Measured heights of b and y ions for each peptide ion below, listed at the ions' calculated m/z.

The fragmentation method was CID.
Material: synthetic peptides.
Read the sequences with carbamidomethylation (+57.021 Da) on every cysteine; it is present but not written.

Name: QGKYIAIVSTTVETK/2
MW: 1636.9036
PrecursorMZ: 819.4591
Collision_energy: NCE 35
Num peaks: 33
248.160 5 y2
314.182 3 b3
377.203 5 y3
432.737 2 y8++
437.263 2 b8++
476.271 6 y4
477.246 6 b4
531.303 3 b10++
577.319 11 y5
590.330 14 b5
631.361 5 b12++
661.367 14 b6
662.872 3 y12++
678.367 17 y6
695.882 3 b13++
726.919 37 y13++
746.406 22 b14++
755.430 45 y14++
765.399 65 y7
774.451 23 b7
864.467 71 y8
873.519 9 b8
960.551 9 b9
977.551 57 y9
1048.589 100 y10
1061.599 5 b10
1161.672 37 y11
1162.647 18 b11
1261.715 3 b12
1324.736 34 y12
1390.758 6 b13
1452.831 2 y13
1491.805 5 b14

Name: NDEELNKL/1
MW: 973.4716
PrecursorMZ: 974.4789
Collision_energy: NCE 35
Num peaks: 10
359.120 7 b3
374.240 13 y3
487.324 15 y4
488.162 22 b4
601.246 24 b5
616.366 12 y5
715.289 14 b6
745.409 38 y6
843.384 100 b7
860.436 5 y7

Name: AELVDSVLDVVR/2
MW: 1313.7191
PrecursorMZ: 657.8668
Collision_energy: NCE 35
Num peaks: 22
201.087 10 b2
274.187 12 y2
314.171 31 b3
373.256 12 y3
413.239 24 b4
488.283 61 y4
501.285 1 y9++
528.266 18 b5
557.827 33 y10++
601.367 83 y5
615.298 11 b6
622.348 3 y11++
700.435 19 y6
714.367 28 b7
787.467 32 y7
827.451 25 b8
902.494 100 y8
942.478 9 b9
1001.563 37 y9
1041.546 10 b10
1114.647 16 y10
1140.615 11 b11

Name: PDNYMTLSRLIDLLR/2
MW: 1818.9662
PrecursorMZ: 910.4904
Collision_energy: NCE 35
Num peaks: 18
401.287 50 y3
516.314 2 y4
629.398 1 y5
665.897 1 y11++
710.350 3 b12++
742.482 3 y6
747.429 2 y12++
766.893 1 b13++
804.451 100 y13++
823.435 1 b14++
835.365 1 b7
861.964 3 y14++
1078.499 2 b9
1191.583 1 b10
1304.667 4 b11
1419.694 82 b12
1532.778 3 b13
1645.862 7 b14

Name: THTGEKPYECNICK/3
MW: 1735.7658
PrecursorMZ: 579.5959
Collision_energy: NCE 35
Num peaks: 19
239.114 22 b2
307.143 3 y2
340.162 3 b3
526.226 2 b5
534.270 2 y4
542.234 11 y8++
606.281 5 y9++
654.321 2 b6
659.280 2 b11++
670.802 1 y10++
694.301 5 y5
699.313 43 y11++
715.822 3 b12++
749.837 100 y12++
751.373 16 b7
795.837 5 b13++
823.344 3 y6
986.407 1 y7
1083.460 8 y8

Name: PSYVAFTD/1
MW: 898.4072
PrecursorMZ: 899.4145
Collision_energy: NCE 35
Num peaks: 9
348.155 8 b3
382.161 3 y3
447.224 20 b4
453.198 4 y4
518.261 41 b5
552.266 6 y5
665.329 100 b6
715.330 9 y6
766.377 48 b7

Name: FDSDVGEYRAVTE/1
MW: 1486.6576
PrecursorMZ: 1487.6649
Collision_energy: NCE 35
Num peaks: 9
738.378 21 y6
924.442 2 y8
1023.511 76 y9
1069.458 5 b9
1138.537 2 y10
1140.496 1 b10
1225.570 100 y11
1239.564 2 b11
1340.596 5 y12

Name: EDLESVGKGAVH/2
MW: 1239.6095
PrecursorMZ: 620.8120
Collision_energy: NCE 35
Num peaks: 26
245.077 15 b2
255.145 6 y2
284.664 2 y6++
326.182 4 y3
358.161 9 b3
377.714 10 y8++
383.204 12 y4
429.714 9 b8++
442.235 23 y9++
458.225 6 b9++
487.203 19 b4
493.743 9 b10++
498.777 100 y10++
511.299 16 y5
543.277 25 b11++
556.291 65 y11++
568.320 86 y6
574.235 27 b5
667.389 35 y7
673.304 12 b6
730.325 16 b7
754.421 57 y8
858.420 21 b8
883.463 16 y9
986.479 10 b10
1085.547 40 b11

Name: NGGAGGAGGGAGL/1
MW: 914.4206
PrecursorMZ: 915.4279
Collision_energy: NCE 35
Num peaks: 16
300.130 3 b4
357.152 5 b5
414.173 1 b6
431.225 16 y6
485.210 11 b7
502.262 17 y7
542.232 3 b8
559.283 36 y8
599.253 18 b9
616.305 87 y9
656.275 34 b10
687.342 30 y10
727.312 98 b11
744.363 39 y11
784.333 61 b12
801.385 100 y12

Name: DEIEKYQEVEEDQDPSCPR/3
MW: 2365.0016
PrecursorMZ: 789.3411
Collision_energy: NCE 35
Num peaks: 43
245.077 2 b2
272.172 23 y2
308.153 4 b5++
358.161 3 b3
366.161 2 y6++
430.190 4 y7++
432.202 12 y3
453.714 1 b7++
487.203 8 b4
487.703 6 y8++
519.234 6 y4
552.225 6 y9++
567.769 11 b9++
615.298 3 b5
616.287 96 y5
632.291 9 b10++
666.280 10 y11++
696.812 15 b11++
730.802 4 y12++
731.314 51 y6
754.325 18 b12++
778.362 7 b6
818.355 22 b13++
859.373 11 y7
875.868 100 b14++
906.420 17 b7
924.395 2 b15++
940.410 3 y15++
967.911 15 b16++
974.400 14 y8
1004.931 7 y16++
1035.463 14 b8
1047.926 98 b17++
1061.473 3 y17++
1096.452 2 b18++
1103.442 8 y9
1134.531 32 b9
1232.485 9 y10
1263.574 16 b10
1392.617 4 b11
1507.643 5 b12
1750.729 3 b14
1751.718 3 y14

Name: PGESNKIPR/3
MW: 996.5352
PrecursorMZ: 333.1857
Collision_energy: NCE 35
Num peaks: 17
155.081 4 b2
175.119 5 y1
193.132 8 y3++
257.179 4 y4++
272.172 100 y2
284.124 6 b3
307.151 2 b6++
314.200 2 y5++
357.716 7 y6++
363.693 24 b7++
371.156 5 b4
385.256 28 y3
422.238 6 y7++
450.749 52 y8++
485.199 3 b5
513.351 2 y4
613.294 18 b6

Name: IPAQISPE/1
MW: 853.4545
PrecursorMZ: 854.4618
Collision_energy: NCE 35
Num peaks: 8
245.113 6 y2
282.181 2 b3
332.145 4 y3
410.240 76 b4
523.324 80 b5
610.356 100 b6
707.409 5 b7
741.378 16 y7

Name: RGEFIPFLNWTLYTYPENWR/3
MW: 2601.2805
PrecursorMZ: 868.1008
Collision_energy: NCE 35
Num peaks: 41
343.172 2 b3
351.172 3 y5++
361.198 4 y2
424.227 2 b7++
432.704 2 y6++
475.241 9 y3
480.769 1 b8++
483.227 2 y7++
490.241 2 b4
564.759 6 y8++
603.325 19 b5
604.284 13 y4
621.301 3 y9++
630.830 4 b10++
671.825 4 y10++
681.354 19 b11++
701.337 100 y5
737.896 13 b12++
764.865 4 y11++
819.427 37 b13++
821.886 4 y12++
847.446 32 b7
864.400 3 y6
951.962 30 y14++
960.530 10 b8
965.448 34 y7
1000.489 12 y15++
1057.031 2 y16++
1064.531 4 b17++
1074.573 7 b9
1121.552 7 b18++
1128.511 35 y8
1130.565 9 y17++
1195.086 3 y18++
1214.592 11 b19++
1223.597 5 y19++
1241.595 9 y9
1260.652 5 b10
1342.643 5 y10
1361.700 4 b11
1474.784 2 b12

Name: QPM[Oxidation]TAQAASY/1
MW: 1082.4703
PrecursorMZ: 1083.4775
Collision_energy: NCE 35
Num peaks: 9
411.187 2 y4
474.202 1 b4
539.246 6 y5
545.239 9 b5
610.283 3 y6
673.297 34 b6
744.334 46 b7
815.372 100 b8
902.404 74 b9